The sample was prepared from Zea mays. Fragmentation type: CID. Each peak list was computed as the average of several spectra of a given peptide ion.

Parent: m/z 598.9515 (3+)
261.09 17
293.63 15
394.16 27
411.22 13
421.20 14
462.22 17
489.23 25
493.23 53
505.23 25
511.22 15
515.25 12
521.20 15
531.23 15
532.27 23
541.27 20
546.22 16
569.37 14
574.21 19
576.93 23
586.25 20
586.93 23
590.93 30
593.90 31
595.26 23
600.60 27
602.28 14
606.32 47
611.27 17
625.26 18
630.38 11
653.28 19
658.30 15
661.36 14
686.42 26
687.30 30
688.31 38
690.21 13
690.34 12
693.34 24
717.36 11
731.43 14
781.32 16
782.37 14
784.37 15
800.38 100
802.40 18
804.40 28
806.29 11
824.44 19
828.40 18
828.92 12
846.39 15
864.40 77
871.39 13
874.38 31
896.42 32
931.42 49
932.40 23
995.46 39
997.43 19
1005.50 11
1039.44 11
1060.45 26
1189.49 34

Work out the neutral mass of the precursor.
1793.833 Da, calculated as (m/z − 1.00728) × 3.

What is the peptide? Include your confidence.
  LHTN[Deamidated]YGLMEELVSC[Carbamidomethyl]K (very high, 99%)

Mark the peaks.
y3 = 394.16; y8-H2O²⁺ = 489.23; y4 = 493.23; b10-H2O²⁺ = 586.25; b10²⁺ = 595.26; y5 = 606.32; b6 = 687.30; y6-H2O = 717.36; b7-H2O = 782.37; b7 = 800.38; y7-H2O = 846.39; y7 = 864.40; b8 = 931.42; y8 = 995.46; b9 = 1060.45; b10 = 1189.49

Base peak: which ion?
Ion: b7. m/z: 800.38. Corresponds to the first 7 residues (LHTNYGL), charge 1+.

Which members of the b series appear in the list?
b6, b7, b8, b9 and b10.

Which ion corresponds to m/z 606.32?
What appears at m/z 606.32 is y5, namely the last 5 residues (LVSCK), charge 1+.